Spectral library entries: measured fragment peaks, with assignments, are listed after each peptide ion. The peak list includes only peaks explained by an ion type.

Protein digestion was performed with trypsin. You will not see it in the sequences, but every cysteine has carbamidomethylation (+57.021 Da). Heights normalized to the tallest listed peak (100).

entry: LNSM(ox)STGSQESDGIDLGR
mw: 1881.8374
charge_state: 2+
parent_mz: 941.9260
mzs: [175.119,228.135,232.140,235.075,297.155,315.167,345.224,444.191,460.249,630.357,745.387,832.418,961.455,1089.523,1176.553,1233.566,1334.627,1421.657,1422.649]
intensities: [24,9,37,16,5,9,82,5,36,100,12,49,39,10,14,57,14,13,14]
assignment: ["y1","b2","y2","internal SM(ox)","b3-H2O","b3","y3","b4-H2O","y4","y6","y7","y8","y9","y10","y11","y12","y13","y14","y14 iso1"]
Posterior probability: 99%